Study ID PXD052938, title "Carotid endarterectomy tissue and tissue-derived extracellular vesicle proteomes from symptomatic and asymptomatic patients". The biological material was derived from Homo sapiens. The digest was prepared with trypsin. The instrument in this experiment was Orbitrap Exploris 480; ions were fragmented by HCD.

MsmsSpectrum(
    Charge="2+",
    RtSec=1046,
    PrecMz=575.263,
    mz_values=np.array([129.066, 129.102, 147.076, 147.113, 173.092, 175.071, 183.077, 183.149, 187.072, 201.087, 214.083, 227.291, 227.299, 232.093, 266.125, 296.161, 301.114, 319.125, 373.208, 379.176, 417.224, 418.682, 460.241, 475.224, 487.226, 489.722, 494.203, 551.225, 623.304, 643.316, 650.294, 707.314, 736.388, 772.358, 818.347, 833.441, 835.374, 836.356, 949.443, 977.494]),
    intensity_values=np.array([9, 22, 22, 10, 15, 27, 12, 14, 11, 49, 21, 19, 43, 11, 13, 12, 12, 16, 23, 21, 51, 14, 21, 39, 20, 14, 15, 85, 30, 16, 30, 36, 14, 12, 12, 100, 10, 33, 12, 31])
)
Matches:
1. EALQ[+0.9840]GVGDM[+15.9949]GR: high, 99%
Molecular formula: C45H76N14O19S
Calculated monoisotopic mass: 1148.5132 Da
Intensity explained: 44%
Cleavages seen: 7 of 10
Residues the ladder does not order: E1-A2, M9-R11
Ion assignments: 551.225 is y5, 201.087 is b2, 475.224 is y9^2, 707.314 is y7, 836.356 is y8, 650.294 is y6, 379.176 is y3, 487.226 is y5-CH4SO, 643.316 is y7-CH4SO, 494.203 is y4, 173.092 is a2, 418.682 is y8^2, 183.077 is b2-H2O, 772.358 is y8-CH4SO, 818.347 is y8-H2O, 949.443 is y9, 296.161 is b3-H2O